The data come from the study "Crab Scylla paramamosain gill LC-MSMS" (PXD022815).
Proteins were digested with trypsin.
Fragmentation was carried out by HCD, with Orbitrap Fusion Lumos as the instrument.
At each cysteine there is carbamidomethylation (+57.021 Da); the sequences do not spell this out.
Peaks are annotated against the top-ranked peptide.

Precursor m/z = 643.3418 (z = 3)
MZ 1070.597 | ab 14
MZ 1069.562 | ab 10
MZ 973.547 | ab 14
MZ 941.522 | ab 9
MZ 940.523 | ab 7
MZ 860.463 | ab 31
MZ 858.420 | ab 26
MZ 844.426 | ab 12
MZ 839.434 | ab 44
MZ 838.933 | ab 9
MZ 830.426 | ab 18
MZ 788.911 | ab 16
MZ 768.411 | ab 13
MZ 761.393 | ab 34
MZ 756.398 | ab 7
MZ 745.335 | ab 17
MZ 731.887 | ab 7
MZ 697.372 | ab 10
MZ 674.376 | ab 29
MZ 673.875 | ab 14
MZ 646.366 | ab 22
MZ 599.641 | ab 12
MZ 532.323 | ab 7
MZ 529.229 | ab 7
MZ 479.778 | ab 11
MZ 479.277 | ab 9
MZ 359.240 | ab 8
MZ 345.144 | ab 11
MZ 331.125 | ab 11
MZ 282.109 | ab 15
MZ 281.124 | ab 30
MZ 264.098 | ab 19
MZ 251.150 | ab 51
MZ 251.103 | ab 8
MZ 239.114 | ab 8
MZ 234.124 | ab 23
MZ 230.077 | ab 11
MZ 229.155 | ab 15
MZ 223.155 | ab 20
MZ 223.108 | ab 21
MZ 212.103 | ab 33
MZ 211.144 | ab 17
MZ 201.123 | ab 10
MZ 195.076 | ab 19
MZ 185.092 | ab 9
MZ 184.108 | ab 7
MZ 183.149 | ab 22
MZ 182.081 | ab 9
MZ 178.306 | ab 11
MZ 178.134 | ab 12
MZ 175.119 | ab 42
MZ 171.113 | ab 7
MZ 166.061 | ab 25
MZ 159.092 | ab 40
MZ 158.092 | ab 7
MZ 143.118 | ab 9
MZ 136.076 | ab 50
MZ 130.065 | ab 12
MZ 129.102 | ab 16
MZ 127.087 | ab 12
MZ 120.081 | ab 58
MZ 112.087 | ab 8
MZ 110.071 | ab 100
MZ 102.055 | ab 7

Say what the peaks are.
mz,ion
229.155,y2 +PL
532.323,y4 +FR
646.366,y5 +N
761.393,y6 +D
860.463,y7 +V
973.547,y8 +L
1070.597,y9 +P
745.335,b7
858.420,b8 +L
211.144,y2-H2O
830.426,a8
102.055,E immonium
112.087,R-NH3 immonium
120.081,F immonium

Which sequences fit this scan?
KLEDDSGLPLVDNFRPL [0.99]

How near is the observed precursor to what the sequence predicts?
The calculated m/z comes out at 643.3423, for an error of -0.8 ppm.

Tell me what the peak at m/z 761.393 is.
It is y6 at m/z 761.393: the last 6 residues (DNFRPL), charge 1+.

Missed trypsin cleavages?
Cleavage did not occur after K1; the total is 1.

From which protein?
Carbonic anhydrase (O3P69_006338, A0AAW0U2T6), residues 678 to 694.